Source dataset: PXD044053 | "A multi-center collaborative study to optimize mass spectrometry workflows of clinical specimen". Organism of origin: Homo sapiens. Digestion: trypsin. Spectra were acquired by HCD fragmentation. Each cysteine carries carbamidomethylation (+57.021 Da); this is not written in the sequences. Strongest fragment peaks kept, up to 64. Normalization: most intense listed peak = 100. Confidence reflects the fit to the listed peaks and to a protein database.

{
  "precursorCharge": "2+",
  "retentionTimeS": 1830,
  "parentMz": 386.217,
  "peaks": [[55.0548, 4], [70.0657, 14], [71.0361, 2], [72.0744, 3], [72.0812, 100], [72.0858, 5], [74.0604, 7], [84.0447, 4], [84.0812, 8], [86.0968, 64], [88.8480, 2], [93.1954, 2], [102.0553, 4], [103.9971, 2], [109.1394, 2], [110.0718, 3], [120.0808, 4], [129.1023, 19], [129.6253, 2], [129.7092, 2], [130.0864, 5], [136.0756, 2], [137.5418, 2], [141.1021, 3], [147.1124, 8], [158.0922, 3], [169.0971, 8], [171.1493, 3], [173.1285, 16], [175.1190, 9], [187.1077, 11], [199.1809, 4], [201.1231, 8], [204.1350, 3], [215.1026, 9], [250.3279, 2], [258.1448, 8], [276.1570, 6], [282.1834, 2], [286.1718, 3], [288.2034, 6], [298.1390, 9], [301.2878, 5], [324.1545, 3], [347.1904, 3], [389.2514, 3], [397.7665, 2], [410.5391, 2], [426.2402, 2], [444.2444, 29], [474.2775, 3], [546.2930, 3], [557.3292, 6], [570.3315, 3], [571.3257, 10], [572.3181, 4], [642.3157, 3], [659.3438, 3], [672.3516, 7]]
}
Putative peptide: VDLPAEK
Confidence in the match: confident
PTMs: none
Elemental formula: C34H58N8O12
Calculated monoisotopic mass: 770.4174 Da
Share of listed intensity explained: 69%
Bond coverage: 6 of 6
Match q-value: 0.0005
Measured neutral mass: 770.419 Da
Order not fixed by the main ion series: none
Assignments: 147.1124 y1 | 276.1570 y2 | 347.1904 y3 | 444.2444 y4 | 557.3292 y5 | 672.3516 y6 | 215.1026 b2 | 129.1023 y1-H2O | 130.0864 y1-NH3 | 258.1448 y2-H2O | 187.1077 a2 | 141.1021 PA-CO internal | 169.0971 PA internal | 298.1390 PAE internal | 70.0657 imm P | 72.0812 imm V | 84.0447 imm E-H2O | 84.0812 imm K-NH3 | 86.0968 imm L/I | 102.0553 imm E